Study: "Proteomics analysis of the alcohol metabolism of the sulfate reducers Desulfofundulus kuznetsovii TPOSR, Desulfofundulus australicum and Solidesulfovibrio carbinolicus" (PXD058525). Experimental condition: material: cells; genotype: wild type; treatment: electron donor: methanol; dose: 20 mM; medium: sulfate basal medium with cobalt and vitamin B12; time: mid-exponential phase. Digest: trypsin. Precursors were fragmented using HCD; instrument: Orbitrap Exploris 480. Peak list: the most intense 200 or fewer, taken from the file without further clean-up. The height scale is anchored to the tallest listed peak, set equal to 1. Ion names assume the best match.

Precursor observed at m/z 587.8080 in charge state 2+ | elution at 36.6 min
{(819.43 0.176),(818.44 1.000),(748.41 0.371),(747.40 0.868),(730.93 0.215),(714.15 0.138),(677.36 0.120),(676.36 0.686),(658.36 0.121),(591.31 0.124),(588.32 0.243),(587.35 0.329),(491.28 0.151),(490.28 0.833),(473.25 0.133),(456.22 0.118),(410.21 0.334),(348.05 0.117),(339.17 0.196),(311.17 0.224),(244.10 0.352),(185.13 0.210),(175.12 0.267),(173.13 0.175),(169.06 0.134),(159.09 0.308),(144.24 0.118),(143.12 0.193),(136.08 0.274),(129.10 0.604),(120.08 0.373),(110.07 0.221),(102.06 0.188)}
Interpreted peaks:
y7 818.44
y6 747.40
y4 490.28
y5 676.36
F immonium 120.08
y6 13C 748.41
b3 244.10
b5-H2O 410.21
W immonium 159.09
y1 175.12
internal-LA 185.13
b4-H2O 339.17
a1 102.06
y7 13C 819.43
y4 13C 491.28
b2-H2O 169.06
y4-NH3 473.25
y5 13C 677.36
Likeliest peptide: EGGLAAWPFAR
ID confidence: 99%
Modifications: none; Molecular formula: C55H79N15O14; Mass error: +7.1 ppm; Cleavages seen: 6 of 10; From protein: Pyridine nucleotide-disulfide oxidoreductase (C3Y92_12115, A0A4P6HL50); Neutral mass: 1173.601 Da; Cleavage: one end was not made by the enzyme